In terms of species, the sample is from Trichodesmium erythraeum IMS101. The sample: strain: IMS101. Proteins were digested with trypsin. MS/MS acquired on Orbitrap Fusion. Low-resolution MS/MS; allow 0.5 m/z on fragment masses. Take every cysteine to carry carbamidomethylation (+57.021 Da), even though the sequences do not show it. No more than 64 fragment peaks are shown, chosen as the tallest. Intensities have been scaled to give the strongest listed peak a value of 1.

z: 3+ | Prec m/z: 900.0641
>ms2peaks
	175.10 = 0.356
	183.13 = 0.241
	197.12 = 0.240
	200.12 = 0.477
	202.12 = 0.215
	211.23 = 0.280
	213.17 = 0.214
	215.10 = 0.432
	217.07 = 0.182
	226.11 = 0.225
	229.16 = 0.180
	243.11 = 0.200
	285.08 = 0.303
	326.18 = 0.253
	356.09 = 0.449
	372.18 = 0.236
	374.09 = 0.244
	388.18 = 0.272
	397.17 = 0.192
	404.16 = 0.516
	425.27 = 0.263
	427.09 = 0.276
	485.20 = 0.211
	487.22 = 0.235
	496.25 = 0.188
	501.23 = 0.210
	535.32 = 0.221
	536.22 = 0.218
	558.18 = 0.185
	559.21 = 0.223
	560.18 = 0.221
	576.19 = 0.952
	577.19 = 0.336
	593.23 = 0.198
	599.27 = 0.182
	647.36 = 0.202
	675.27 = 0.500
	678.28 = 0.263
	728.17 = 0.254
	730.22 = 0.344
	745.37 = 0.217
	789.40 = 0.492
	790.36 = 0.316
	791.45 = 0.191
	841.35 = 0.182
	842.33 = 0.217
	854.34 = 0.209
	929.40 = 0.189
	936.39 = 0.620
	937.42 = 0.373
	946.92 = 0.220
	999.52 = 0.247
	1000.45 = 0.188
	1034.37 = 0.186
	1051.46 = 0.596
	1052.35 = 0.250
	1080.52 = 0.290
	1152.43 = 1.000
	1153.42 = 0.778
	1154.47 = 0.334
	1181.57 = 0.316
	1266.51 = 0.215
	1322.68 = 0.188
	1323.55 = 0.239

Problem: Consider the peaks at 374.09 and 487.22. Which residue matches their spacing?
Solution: The distance between the peaks is 113.13, which fits the residue mass of leucine or isoleucine (L/I), 113.08.

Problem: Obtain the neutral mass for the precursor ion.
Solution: (m/z − 1.00728) × 3 = 2697.170 Da.

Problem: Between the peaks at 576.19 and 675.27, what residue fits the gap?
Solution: They sit 99.08 apart, and that matches valine (V) (residue mass 99.07).

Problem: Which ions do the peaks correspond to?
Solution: 175.10 (y1); 202.12 (b2); 285.08 (b3-H2O); 356.09 (b4-H2O); 374.09 (b4); 404.16 (y3); 487.22 (b5); 501.23 (y4-H2O); 558.18 (y5-H2O); 559.21 (y5-NH3); 576.19 (y5); 577.19 (y5 isotope); 599.27 (b6-NH3); 675.27 (y6); 745.37 (b7); 789.40 (y7); 790.36 (y7 isotope); 841.35 (b8-NH3); 936.39 (y8); 937.42 (y8 isotope); 1034.37 (y9-NH3); 1051.46 (y9); 1052.35 (y9 isotope); 1152.43 (y10); 1153.42 (y10 isotope)

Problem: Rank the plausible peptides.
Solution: SNTAIEEIEEADMITDFNVGDNDR
Probability correct: 99%

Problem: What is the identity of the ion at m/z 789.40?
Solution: The signal at m/z 789.40 is annotated y7: the last 7 residues (NVGDNDR), charge 1+.

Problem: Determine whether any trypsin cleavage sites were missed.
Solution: Missed cleavages: none.

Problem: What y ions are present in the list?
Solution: y1, y3, y5, y6, y7, y8, y9 and y10.